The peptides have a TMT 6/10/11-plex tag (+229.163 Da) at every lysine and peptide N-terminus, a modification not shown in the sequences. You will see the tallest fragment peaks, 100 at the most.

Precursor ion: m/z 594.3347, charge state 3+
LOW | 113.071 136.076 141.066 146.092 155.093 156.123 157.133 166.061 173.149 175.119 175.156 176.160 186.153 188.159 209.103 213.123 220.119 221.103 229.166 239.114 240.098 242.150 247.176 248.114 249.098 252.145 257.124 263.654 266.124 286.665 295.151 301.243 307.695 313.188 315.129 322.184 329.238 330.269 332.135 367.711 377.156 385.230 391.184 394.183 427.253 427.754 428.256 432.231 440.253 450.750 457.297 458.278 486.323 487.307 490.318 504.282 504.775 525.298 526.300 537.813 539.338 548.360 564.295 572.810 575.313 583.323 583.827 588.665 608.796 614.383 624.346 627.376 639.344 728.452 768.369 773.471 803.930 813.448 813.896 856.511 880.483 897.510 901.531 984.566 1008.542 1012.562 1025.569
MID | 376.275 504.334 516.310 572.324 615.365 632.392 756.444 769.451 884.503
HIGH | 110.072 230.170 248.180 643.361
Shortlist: {"VQDAIQQHQQK": "secure"}
Chemical formula: C71[13C]8H131N21[15N]2O23; Error: -9.8 ppm; Bonds covered: 10 of 10; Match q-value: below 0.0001; From protein: ATPase family AAA domain containing 3A (ATAD3A, A0A3Q2I592); Position in protein: 582-592; Organism: Equus caballus
Ions assigned: {"110.07": "imm. H", "230.17": "whole tag", "643.36": "b4", "572.32": "b3", "504.33": "y2", "756.44": "b5", "632.39": "y3", "376.28": "y1", "884.50": "b6", "615.37": "y3-NH3", "769.45": "y4", "1012.56": "b7", "329.24": "b1", "385.23": "y4++", "266.12": "internal QH", "487.31": "y2-NH3", "457.30": "b2", "728.45": "a5", "301.24": "a1", "588.67": "p-NH3+++", "614.38": "y3-H2O", "856.51": "a6", "257.12": "internal QQ", "394.18": "internal QQH", "880.48": "y5-NH3", "897.51": "y5", "315.13": "internal QDA", "313.19": "internal AIQ", "984.57": "a7", "486.32": "y2-H2O", "575.31": "b8++", "639.34": "b9++", "504.78": "y6-NH3++", "1025.57": "y6", "1008.54": "y6-NH3", "242.15": "internal IQ"}

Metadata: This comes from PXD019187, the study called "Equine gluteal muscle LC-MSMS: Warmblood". Species: Equus caballus. Recorded for this sample: strain: Warmblood; material: gluteus medius muscle; mixed groups: myofibrillar myopathy and control horses in one TMT10 set; extract: RIPA buffer protein extract, tryptic peptides. Proteins were digested with trypsin. MS used: Q Exactive HF.